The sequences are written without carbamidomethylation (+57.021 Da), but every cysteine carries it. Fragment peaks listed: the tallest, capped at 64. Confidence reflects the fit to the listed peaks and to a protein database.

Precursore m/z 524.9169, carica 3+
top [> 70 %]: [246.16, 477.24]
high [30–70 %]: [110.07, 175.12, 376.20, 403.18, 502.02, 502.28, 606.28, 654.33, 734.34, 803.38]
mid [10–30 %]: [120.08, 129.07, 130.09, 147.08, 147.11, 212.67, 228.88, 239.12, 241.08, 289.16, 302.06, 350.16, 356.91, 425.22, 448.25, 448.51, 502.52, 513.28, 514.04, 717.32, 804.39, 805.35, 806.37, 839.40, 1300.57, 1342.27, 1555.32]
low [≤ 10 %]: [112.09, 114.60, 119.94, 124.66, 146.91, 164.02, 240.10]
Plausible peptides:
#1 SSLHQTGQQETSNR - 0.99
Mods: none
Chemical formula: C61H101N23O26
Cleavages seen: 8 of 13
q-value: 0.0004
Observed mass: 1571.729 Da
Residues whose order the peaks leave open: S1-H4, Q5-T6, G7-Q8
Identified fragments: 110.07 imm H; 112.09 imm R-NH3; 147.08 a2; 175.12 y1; 239.12 y4++; 289.16 y2; 376.20 y3; 425.22 b4; 477.24 y4; 606.28 y5; 654.33 b6; 717.32 y6-NH3; 734.34 y6; 839.40 b8

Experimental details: Proteins were cut into peptides with trypsin. MS/MS fragmentation: HCD.